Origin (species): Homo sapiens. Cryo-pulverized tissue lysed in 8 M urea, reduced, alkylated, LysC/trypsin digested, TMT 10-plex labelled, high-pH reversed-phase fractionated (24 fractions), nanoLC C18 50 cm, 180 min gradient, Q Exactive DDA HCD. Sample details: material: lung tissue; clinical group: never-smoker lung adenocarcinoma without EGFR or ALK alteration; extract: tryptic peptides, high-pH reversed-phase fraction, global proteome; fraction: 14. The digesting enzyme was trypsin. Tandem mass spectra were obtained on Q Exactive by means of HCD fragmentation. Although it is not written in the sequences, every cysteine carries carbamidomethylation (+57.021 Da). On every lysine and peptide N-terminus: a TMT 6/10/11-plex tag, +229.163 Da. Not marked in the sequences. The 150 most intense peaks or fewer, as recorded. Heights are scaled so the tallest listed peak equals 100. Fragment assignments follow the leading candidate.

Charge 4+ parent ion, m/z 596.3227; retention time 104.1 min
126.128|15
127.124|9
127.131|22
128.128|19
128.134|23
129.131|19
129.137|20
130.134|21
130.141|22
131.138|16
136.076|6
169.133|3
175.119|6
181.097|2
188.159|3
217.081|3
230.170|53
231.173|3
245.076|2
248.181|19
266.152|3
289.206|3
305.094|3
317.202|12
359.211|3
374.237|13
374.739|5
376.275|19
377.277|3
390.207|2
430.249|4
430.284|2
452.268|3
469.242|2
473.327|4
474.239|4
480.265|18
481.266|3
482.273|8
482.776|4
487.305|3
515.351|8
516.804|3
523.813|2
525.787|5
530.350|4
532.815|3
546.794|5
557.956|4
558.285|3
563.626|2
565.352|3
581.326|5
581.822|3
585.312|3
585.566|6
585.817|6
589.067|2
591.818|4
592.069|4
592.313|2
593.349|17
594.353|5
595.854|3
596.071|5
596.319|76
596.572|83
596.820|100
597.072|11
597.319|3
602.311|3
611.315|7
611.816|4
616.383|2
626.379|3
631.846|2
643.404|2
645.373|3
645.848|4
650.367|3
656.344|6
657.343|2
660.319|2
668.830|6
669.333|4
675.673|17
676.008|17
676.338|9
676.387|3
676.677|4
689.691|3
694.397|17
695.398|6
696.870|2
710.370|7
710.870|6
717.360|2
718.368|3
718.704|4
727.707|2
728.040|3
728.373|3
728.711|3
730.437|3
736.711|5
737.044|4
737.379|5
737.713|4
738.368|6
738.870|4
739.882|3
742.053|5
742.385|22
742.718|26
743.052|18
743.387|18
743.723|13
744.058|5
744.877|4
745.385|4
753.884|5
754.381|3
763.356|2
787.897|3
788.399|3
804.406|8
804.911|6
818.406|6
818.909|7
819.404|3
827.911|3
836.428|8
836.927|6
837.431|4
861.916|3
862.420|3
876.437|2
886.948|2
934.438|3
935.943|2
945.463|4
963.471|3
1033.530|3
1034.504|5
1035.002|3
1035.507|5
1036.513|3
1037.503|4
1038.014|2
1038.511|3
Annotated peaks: 376.275 [y1]; 374.237 [y4++]; 482.273 [y6++]; 546.794 [y7++]; 611.315 [y8++]; 668.830 [y9++]; 563.626 [y12+++]; 1033.530 [y15++]; 317.202 [b1]; 480.265 [b2]; 593.349 [b3]; 694.397 [b4]; 523.813 [b7++]; 581.326 [b8++]; 645.848 [b9++]; 710.370 [b10++]; 753.884 [b11++]; 818.406 [b12++]; 861.916 [b13++]; 515.351 [y2-NH3]; 643.404 [y3-NH3]; 730.437 [y4-NH3]; 430.249 [y5-NH3++]; 602.311 [y8-H2O++]; 660.319 [y9-NH3++]; 738.368 [y10-NH3++]; 787.897 [y11-NH3++]; 836.428 [y12-NH3++]; 886.948 [y13-NH3++]; 676.387 [b4-H2O]; 744.877 [b11-H2O++]; 289.206 [a1]; 452.268 [a2]; 565.352 [a3]; 591.818 [parent-H2O++++]; 592.069 [parent-NH3++++]; 596.319 [parent++++]; 217.081 [int(ES)]; 245.076 [int(DE)]; 136.076 [immonium Y]; 230.170 [tag ion]; 126.128 [reporter ion]; 127.124 [reporter ion]; 127.131 [reporter ion]; 128.128 [reporter ion]; 128.134 [reporter ion]; 129.131 [reporter ion]; 129.137 [reporter ion]; 130.134 [reporter ion]; 130.141 [reporter ion]; 131.138 [reporter ion]; 231.173 [tag ion M+1]; 374.739 [y4++ M+1]; 377.277 [y1 M+1]; 481.266 [b2 M+1]; 482.776 [y6++ M+1]; 594.353 [b3 M+1]; 596.572 [parent++++ M+1]; 596.820 [parent++++ M+2]; 597.072 [parent++++ M+3]; 611.816 [y8++ M+1]; 669.333 [y9++ M+1]; 695.398 [b4 M+1]; 710.870 [b10++ M+1]; 738.870 [y10-NH3++ M+1]; 745.385 [b11-H2O++ M+1]; 754.381 [b11++ M+1]; 788.399 [y11-NH3++ M+1]; 818.909 [b12++ M+1]; 819.404 [b12++ M+2]; 836.927 [y12-NH3++ M+1]; 837.431 [y12-NH3++ M+2]; 862.420 [b13++ M+1]
Top candidate: SYLTPVRDEESESQRK, probability 0.99
Chemical formula: C96[13C]8H170N26[15N]2O35; Mass error: +1.0 ppm; Bond coverage: 12 of 15; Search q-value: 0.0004; Organism: Homo sapiens; Precursor neutral mass: 2381.262 Da; Residues the ladder does not order: P5-R7, Q14-R15